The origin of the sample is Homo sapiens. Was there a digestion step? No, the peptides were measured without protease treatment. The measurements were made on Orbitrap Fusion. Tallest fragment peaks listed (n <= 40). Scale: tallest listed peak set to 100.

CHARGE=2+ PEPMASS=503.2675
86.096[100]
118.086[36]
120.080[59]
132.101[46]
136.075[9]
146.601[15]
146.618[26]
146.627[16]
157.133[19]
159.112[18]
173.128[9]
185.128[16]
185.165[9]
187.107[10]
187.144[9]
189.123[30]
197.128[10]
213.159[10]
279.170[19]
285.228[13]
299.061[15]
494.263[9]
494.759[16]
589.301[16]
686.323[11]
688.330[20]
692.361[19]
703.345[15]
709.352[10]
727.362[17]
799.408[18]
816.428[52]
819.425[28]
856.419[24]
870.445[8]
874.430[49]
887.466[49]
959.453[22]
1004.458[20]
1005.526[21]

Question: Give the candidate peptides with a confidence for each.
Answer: ALEPNTTFL
ID confidence: almost certain, 98%
Next best: none found

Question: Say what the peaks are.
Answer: 132.101 -> y1+, 279.170 -> y2+, 692.361 -> y6+, 185.128 -> b2+, 727.362 -> b7+, 874.430 -> b8+, 709.352 -> b7-H2O+, 856.419 -> b8-H2O+, 157.133 -> a2+, 494.263 -> precursor-H2O++, 1005.526 -> precursor+, 86.096 -> immonium L/I, 120.080 -> immonium F
Probably mixed in: TLM[Oxidation]NLGGLAV (2+), giving 118.086 -> y1+, 189.123 -> y2+, 589.301 -> b5+, 703.345 -> b7+, 816.428 -> b8+, 887.466 -> b9+